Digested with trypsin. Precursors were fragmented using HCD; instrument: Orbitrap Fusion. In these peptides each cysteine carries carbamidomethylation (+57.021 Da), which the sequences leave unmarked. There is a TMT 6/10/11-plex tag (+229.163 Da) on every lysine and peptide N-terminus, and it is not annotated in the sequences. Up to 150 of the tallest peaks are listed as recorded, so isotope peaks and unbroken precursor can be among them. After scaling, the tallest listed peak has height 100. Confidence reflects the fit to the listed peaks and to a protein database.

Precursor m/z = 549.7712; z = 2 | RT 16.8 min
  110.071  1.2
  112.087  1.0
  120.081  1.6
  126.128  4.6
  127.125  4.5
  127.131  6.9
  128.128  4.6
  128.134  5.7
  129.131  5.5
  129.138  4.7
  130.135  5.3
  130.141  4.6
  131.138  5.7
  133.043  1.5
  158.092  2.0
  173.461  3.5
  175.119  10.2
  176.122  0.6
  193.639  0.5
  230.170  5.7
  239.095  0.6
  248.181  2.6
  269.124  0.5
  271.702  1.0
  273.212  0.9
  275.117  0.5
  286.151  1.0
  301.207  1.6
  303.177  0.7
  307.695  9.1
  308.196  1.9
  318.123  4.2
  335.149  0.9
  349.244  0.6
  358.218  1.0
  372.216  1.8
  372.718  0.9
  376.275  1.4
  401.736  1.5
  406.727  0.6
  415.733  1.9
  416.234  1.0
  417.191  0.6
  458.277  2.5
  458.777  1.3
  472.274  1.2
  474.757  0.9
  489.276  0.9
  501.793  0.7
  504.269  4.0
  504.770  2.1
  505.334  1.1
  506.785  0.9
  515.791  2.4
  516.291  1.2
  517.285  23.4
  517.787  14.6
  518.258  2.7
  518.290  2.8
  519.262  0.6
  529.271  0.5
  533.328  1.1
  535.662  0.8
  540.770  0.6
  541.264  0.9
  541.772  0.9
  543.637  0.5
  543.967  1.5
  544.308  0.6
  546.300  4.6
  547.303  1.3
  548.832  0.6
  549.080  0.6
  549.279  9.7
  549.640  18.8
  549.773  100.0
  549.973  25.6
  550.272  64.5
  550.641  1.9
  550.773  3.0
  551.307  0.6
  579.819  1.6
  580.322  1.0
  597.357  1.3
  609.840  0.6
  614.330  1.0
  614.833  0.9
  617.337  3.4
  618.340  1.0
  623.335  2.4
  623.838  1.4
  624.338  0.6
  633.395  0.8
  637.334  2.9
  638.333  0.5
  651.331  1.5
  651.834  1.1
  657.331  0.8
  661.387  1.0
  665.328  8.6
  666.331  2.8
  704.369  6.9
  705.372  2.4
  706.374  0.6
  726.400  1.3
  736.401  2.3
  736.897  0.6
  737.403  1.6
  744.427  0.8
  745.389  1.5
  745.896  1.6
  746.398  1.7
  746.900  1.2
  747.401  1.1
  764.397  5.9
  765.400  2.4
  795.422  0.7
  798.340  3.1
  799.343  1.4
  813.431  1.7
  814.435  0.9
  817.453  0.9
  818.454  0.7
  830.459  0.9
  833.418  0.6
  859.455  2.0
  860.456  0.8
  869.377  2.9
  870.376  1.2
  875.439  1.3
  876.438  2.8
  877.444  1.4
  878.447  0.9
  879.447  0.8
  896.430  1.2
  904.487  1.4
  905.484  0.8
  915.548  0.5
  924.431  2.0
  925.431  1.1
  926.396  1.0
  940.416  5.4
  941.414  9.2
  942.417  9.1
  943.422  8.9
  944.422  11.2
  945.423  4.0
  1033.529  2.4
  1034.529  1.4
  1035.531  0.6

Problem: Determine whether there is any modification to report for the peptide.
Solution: No, there is none to report.

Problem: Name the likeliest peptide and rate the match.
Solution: AGCFVCR
Conf.: fairly high
Other contenders: none

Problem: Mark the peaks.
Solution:
112.087	Imm-R-NH3
120.081	Imm-F
126.128	reporter
127.125	reporter
127.131	reporter
128.128	reporter
128.134	reporter
129.131	reporter
129.138	reporter
130.135	reporter
130.141	reporter
131.138	reporter
133.043	Imm-C(cam)
158.092	y1-NH3
175.119	y1
176.122	y1 isotope
230.170	cleaved tag
273.212	a1
301.207	b1
318.123	y2-NH3
335.149	y2
417.191	y3-NH3
518.258	b3
519.262	b3 isotope
540.770	prec-H2O++
541.264	prec-NH3++
549.773	prec++
550.272	prec++ isotope
550.773	prec++ 2nd isotope
637.334	a4
638.333	a4 isotope
665.328	b4
666.331	b4 isotope
736.401	a5
737.403	a5 isotope
764.397	b5
765.400	b5 isotope
798.340	y6
799.343	y6 isotope
896.430	a6
924.431	b6
925.431	b6 isotope